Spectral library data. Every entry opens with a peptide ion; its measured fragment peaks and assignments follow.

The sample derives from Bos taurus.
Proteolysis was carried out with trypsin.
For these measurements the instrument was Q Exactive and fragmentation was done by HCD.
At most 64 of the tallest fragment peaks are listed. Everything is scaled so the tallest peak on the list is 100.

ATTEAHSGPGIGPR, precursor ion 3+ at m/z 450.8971
(143.1177 | 12)
(145.0968 | 34) a2
(147.1126 | 26)
(155.0816 | 13) b2-H2O
(159.1129 | 25)
(171.1133 | 15)
(173.0923 | 26) b2
(175.1196 | 29) y1
(185.0923 | 10)
(187.1443 | 15)
(203.1038 | 11)
(209.1039 | 15)
(216.6153 | 34)
(216.6421 | 18)
(225.0991 | 13)
(228.1356 | 10) GIG internal
(231.0973 | 14)
(262.0870 | 15)
(272.1722 | 18) y2
(280.0979 | 11)
(298.6817 | 24) y6(2+)
(299.1409 | 11)
(303.9792 | 11)
(308.0927 | 49)
(325.1171 | 43)
(329.1942 | 36) y3
(358.6761 | 49)
(366.6711 | 48)
(387.1904 | 11)
(395.1852 | 17)
(404.2128 | 11)
(409.2164 | 18)
(415.2112 | 35)
(430.2314 | 18) y9-H2O(2+)
(438.8877 | 11)
(439.2405 | 37) y9(2+)
(439.7365 | 15)
(474.7555 | 34) y10(2+)
(485.2859 | 14)
(499.3004 | 22) y5
(530.2712 | 10) y11-H2O(2+)
(539.2771 | 16) y11(2+)
(546.2762 | 18)
(569.2599 | 14)
(576.2637 | 100)
(580.7950 | 16) y12-H2O(2+)
(589.7996 | 73) y12(2+)
(596.3534 | 21) y6
(600.2443 | 10)
(636.3003 | 16)
(640.3273 | 19) y13(2+)
(642.2858 | 12)
(653.3721 | 50) y7
(675.3217 | 20)
(716.3456 | 36)
(717.3979 | 10)
(740.4056 | 83) y8
(753.3042 | 50)
(755.3563 | 10)
(765.3371 | 14)
(786.3127 | 17)
(789.3602 | 13)
(800.3330 | 15)
(877.4553 | 14)
Conf.: very strong, 99%

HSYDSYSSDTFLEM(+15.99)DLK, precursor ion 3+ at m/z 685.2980
(147.1131 | 68) y1
(157.1338 | 33)
(171.0762 | 17)
(185.0918 | 26)
(185.1280 | 25)
(185.1651 | 40)
(187.1441 | 43)
(197.1291 | 16)
(200.1393 | 13)
(201.1242 | 13)
(213.1595 | 19)
(214.1549 | 16)
(215.1389 | 36)
(217.1929 | 12)
(218.1497 | 20)
(242.1497 | 43)
(260.1964 | 23) y2
(303.9863 | 25)
(325.1864 | 17)
(326.1702 | 14)
(331.2342 | 37)
(343.1581 | 13)
(343.2013 | 13)
(394.7172 | 72)
(421.2431 | 13)
(428.2874 | 32)
(438.2712 | 13)
(444.2089 | 45)
(522.2602 | 15) y4
(542.3303 | 19)
(583.8057 | 25)
(587.2892 | 13)
(590.2205 | 22) b5
(617.9948 | 12)
(637.9467 | 16)
(638.2866 | 21)
(641.9441 | 12)
(642.3019 | 13) y11-H2O(2+)
(647.2758 | 12)
(651.3012 | 35) y5
(667.3402 | 75)
(668.3273 | 32)
(675.6334 | 14)
(675.9643 | 19)
(678.9569 | 24)
(679.2948 | 37) p-H2O(3+)
(705.3900 | 18)
(748.3757 | 12)
(753.2842 | 15) b6
(762.4174 | 50)
(764.3940 | 36) y6
(837.4351 | 12)
(852.8229 | 13)
(861.8268 | 100)
(863.3177 | 14)
(863.4698 | 18)
(883.4594 | 34)
(899.4387 | 14)
(911.4569 | 15) y7
(918.3710 | 33)
(951.4848 | 69)
(953.8922 | 43)
(1154.5806 | 14)
(1265.4622 | 21)
Conf.: very strong, 99%

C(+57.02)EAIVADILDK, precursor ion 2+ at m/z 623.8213
(147.1126 | 16) y1
(157.1337 | 7)
(166.0498 | 8)
(169.1334 | 13)
(175.1191 | 22)
(183.0763 | 26)
(185.1653 | 29)
(199.0712 | 9)
(199.1802 | 10)
(200.1031 | 58)
(213.1596 | 26)
(215.1385 | 8)
(228.1339 | 14)
(232.1407 | 10)
(242.1494 | 13)
(249.1604 | 37)
(262.0847 | 27) a2
(262.1396 | 9) y2
(271.6550 | 25)
(277.1533 | 18)
(290.0810 | 41) b2
(303.9922 | 26)
(312.1194 | 11)
(329.1457 | 19)
(346.1823 | 9)
(361.1173 | 60) b3
(375.2233 | 14) y3
(379.2091 | 21)
(400.1819 | 11)
(427.2542 | 8)
(445.2491 | 9)
(474.2009 | 12) b4
(488.3071 | 14) y4
(508.2503 | 24)
(542.3051 | 100)
(617.2921 | 10)
(621.3327 | 47)
(642.3903 | 21)
(643.3973 | 25)
(674.3750 | 31) y6
(678.2861 | 7)
(679.2982 | 12)
(734.4178 | 64)
(741.4601 | 15)
(742.4661 | 28)
(773.4421 | 50) y7
(791.3719 | 12)
(792.3760 | 12)
(847.5046 | 47)
(869.5079 | 14)
(870.5327 | 26)
(886.5218 | 21) y8
(918.5394 | 46)
(957.5718 | 36)
(968.5903 | 11)
(969.5941 | 28)
(1027.4358 | 13)
(1033.5081 | 13)
(1045.4432 | 13)
(1047.5833 | 82)
(1064.4714 | 8)
(1086.5884 | 8)
(1208.5024 | 8)
(1209.5408 | 9)
Conf.: very strong, 99%